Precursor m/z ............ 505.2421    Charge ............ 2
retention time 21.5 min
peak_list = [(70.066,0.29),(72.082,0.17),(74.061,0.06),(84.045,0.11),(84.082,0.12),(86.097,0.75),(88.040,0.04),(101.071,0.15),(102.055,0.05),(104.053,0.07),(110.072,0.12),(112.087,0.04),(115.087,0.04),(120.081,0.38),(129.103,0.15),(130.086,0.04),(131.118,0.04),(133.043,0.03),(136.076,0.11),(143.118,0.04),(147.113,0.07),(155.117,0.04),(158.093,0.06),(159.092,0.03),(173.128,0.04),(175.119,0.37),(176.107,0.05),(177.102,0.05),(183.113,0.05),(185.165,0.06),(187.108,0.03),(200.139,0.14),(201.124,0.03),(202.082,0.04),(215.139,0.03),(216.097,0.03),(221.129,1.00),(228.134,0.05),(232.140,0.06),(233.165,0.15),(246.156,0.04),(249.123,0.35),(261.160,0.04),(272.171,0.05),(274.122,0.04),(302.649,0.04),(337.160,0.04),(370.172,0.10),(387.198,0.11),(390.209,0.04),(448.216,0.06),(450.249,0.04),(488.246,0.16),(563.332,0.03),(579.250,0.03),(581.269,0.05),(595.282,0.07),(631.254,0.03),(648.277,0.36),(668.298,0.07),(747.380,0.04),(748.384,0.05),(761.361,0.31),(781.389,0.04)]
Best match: TFIC[Carbamidomethyl]TPDR
Reliability: 99%
Backbone bonds with an ion: 5 of 7
Observed mass: 1008.470 Da
Ions assigned:
70.066 → imm. P
74.061 → a1
86.097 → imm. L/I
88.040 → imm. D
112.087 → imm. R-NH3
120.081 → imm. F
133.043 → imm. C(cam)
158.093 → y1-NH3
175.119 → y1
221.129 → a2
233.165 → internal-FI-CO
249.123 → b2
261.160 → internal-FI
274.122 → internal-IC[Carbamidomethyl]
370.172 → y3-NH3
387.198 → y3
488.246 → y4
631.254 → y5-NH3
648.277 → y5
761.361 → y6
Likely also present: AGAHIIAPSDMSEGR/3 at m/z 504.58, with y2 232.140, b4 337.160, y4 448.216, b5 450.249, b6 563.332

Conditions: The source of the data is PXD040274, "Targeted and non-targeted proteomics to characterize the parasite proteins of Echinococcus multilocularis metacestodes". The origin of the sample is Echinococcus multilocularis. Sample details: material: metacestode vesicle tissue; method: nanoLC C18, Q Exactive, data-dependent label-free. Enzyme: trypsin. The method of fragmentation was HCD.